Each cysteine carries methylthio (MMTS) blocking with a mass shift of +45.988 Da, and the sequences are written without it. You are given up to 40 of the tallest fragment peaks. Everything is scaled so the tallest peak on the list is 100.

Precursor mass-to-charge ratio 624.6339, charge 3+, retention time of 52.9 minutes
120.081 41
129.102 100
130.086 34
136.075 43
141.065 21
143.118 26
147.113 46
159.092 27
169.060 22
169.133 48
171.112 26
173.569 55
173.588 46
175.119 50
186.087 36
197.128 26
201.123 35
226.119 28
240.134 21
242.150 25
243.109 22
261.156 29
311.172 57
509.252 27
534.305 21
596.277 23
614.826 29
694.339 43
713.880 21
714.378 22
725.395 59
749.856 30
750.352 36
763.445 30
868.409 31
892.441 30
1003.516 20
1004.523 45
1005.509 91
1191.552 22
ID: ANGIEPVWHDESYLNK
Probability correct: 90%
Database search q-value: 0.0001
Source protein: Histo-blood group ABO system transferase (Abo, P38649)
Protein's organism: Mus musculus
Order not shown by the fragments: A1-N2, I4-E5, P6-V7, W8-H9, D10-L14
Fragment matches: 147.113 (y1 +K) | 261.156 (y2 +N) | 868.409 (y7) | 1191.552 (y9 +WH) | 596.277 (y9(2+)) | 694.339 (y11(2+) +PV) | 186.087 (b2 +AN) | 243.109 (b3 +G) | 129.102 (y1-H2O) | 130.086 (y1-NH3) | 749.856 (y12-H2O(2+)) | 750.352 (y12-NH3(2+)) | 169.060 (b2-NH3) | 136.075 (imm(Y)) | 159.092 (imm(W))

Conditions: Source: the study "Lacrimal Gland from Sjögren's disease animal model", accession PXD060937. organism=Mus musculus. The study compares the lacrimal gland proteome of a mouse model of Sjögren's disease and aqueous-deficient dry eye with wild-type control mice. Lacrimal glands from 38-week-old male NOD-derived NOR/LtJ mice and age- and sex-matched BALB/c controls were analysed by label-free quantitative proteomics. Sample conditions: material: lacrimal gland; strain: BALB/c; health: healthy control; time: 38 weeks of age; extract: urea lysate, S-Trap tryptic digest. Digestion of the proteins employed trypsin. Data were collected with HCD fragmentation on Orbitrap Fusion ETD.